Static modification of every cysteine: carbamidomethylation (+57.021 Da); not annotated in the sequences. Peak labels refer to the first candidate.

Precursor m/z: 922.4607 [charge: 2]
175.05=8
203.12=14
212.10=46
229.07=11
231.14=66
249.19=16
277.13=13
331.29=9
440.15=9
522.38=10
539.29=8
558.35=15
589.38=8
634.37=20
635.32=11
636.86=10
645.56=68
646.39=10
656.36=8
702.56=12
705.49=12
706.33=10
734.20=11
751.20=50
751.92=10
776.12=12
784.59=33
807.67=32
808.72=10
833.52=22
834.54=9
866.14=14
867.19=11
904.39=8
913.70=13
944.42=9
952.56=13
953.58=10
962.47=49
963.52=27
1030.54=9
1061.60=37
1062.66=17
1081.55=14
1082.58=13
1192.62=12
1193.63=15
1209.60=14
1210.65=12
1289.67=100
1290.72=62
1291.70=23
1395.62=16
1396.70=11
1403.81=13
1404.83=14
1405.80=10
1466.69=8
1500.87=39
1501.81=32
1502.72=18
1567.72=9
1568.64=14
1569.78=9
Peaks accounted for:
| m/z | ion |
|---|---|
| 331.29 | y3 +AIK |
| 705.49 | y7 |
| 833.52 | y8 +Q |
| 962.47 | y9 +E |
| 1061.60 | y10 +V |
| 1289.67 | y12 +PM |
| 645.56 | y12++ |
| 1403.81 | y13 +N |
| 702.56 | y13++ |
| 1500.87 | y14 +P |
| 751.20 | y14++ |
| 807.67 | y15++ +L |
| 231.14 | b2 +TE |
| 1210.65 | b11 |
| 1193.63 | b11-NH3 |
| 1567.72 | b15-NH3 |
| 203.12 | a2 |
| 634.37 | y6 or b6-H2O |
| 1192.62 | y11 or b11-H2O |
| 913.70 | prec-H2O++ |
| 834.54 | y8 13C |
| 963.52 | y9 13C |
| 1062.66 | y10 13C |
| 1290.72 | y12 13C |
| 1404.83 | y13 13C |
| 1501.81 | y14 13C |
Top hit: TELPNPMVEQASSEAIK
How sure: very high, 99%
Formula: C78H130N20O29S | Theoretical neutral mass: 1842.9033 Da | Mass error: +1.9 ppm | Bond coverage: 10 of 16 | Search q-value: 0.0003 | Residues the ladder does not order: T1-E2, P6-M7, S12-E14, A15-K17

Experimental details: Conditions of this sample: organism: enrichment culture (Acetobacterium wieringae and Comamonas sp.); material: cells; medium: H2/bicarbonate minimal medium; treatment: isoprene; time: 10 days. The proteins were cleaved with trypsin. Instrument = Orbitrap Fusion Lumos; fragmentation = HCD. Expect fragment mass errors of up to 0.5 m/z.